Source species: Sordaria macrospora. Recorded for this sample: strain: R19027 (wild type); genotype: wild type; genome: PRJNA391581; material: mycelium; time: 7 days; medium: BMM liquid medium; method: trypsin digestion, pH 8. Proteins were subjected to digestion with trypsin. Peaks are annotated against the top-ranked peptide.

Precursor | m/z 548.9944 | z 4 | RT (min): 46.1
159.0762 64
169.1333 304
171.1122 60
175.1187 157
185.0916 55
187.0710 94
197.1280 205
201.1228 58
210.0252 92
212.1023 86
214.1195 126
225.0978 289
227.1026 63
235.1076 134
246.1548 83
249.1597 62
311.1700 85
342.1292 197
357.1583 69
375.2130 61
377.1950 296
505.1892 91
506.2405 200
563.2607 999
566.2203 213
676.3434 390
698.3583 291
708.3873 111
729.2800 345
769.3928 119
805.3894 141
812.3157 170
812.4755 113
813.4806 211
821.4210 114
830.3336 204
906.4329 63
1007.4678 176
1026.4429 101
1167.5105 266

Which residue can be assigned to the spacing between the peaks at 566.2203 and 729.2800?
The gap is 163.0597, which matches tyrosine (Y), residue mass 163.0633.

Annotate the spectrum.
175.1187 = y1 +R, 246.1548 = y2 +A, 377.1950 = y3 +M, 506.2405 = y4 +E, 563.2607 = y5 +G, 676.3434 = y6 +L, 805.3894 = y7 +E, 906.4329 = y8 +T, 1007.4678 = y9 +T, 1167.5105 = y10 +C[+57.0215], 225.0978 = b2 +SH, 566.2203 = b5 +PED, 729.2800 = b6 +Y, 830.3336 = b7 +T, 1026.4429 = b9 +PV, 812.3157 = b7-H2O, 159.0762 = int. GE-CO, 169.1333 = int. PV-CO, 171.1122 = int. LG, 187.0710 = int. GE, 197.1280 = int. PV, 227.1026 = int. PE, 342.1292 = int. PED, 357.1583 = int. PVC[+57.0215], 505.1892 = int. PEDY

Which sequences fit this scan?
SHPEDYTPVC[+57.0215]TTELGEMAR
Est. probability: 99%

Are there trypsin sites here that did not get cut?
It has none.